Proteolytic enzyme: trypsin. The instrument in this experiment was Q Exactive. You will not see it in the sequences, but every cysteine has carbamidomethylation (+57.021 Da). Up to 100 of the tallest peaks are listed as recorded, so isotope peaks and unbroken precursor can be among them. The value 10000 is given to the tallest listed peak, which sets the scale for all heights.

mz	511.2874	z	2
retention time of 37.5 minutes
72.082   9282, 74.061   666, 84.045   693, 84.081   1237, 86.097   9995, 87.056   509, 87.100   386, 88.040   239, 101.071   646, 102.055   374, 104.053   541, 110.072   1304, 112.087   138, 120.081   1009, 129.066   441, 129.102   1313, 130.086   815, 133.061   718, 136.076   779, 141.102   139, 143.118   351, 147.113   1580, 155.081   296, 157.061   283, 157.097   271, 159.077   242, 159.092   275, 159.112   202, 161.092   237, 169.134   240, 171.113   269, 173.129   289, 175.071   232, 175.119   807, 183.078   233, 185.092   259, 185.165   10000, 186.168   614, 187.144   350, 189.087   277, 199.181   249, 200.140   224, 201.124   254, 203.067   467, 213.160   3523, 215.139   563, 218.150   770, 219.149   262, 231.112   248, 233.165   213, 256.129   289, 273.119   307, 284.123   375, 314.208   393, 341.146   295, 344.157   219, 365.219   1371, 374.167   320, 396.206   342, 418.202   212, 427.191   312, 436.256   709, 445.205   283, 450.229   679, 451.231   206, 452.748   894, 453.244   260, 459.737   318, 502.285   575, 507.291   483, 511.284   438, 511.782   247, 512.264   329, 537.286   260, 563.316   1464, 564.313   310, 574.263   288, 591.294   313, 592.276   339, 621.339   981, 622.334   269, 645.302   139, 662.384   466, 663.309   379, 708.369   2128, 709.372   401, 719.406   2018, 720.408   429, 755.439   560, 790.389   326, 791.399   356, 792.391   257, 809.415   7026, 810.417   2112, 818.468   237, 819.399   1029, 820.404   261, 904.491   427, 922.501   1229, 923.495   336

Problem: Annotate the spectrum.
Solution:
147.113,y1 +K
218.150,y2 +A
365.219,y3 +F
436.256,y4 +A
507.291,y5 +A
621.339,y6 +N
708.369,y7 +S
809.415,y8 +T
922.501,y9 +L
213.160,b2 +VL
314.208,b3 +T
129.102,y1-18
130.086,y1-17
200.140,y2-18
201.124,y2-17
791.399,y8-18
792.391,y8-17
396.206,y8-18(2+)
904.491,y9-18
452.748,y9-18(2+)
453.244,y9-17(2+)
185.165,a2
502.285,parent-18(2+)
161.092,int(TS-28)
187.144,int(LT-28)
189.087,int(TS)
215.139,int(LT)
273.119,int(SNA)
344.157,int(SNAA)
374.167,int(TSNA)
72.082,Imm-V
74.061,Imm-T
84.081,Imm-K-17
86.097,Imm-L/I
87.056,Imm-N
120.081,Imm-F
87.100,Imm-L/I M+1
186.168,a2 M+1
709.372,y7 M+1
810.417,y8 M+1

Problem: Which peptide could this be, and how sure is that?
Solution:
  VLTSNAAFAK | high

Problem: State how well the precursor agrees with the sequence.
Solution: The error is -0.1 ppm relative to the theoretical m/z of 511.2875.

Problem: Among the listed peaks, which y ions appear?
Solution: y1, y2, y3, y4, y5, y6, y7, y8 and y9.

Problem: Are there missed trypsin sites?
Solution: No missed sites.

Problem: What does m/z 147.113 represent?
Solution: m/z 147.113 represents y1, namely the last residue (K), charge 1+.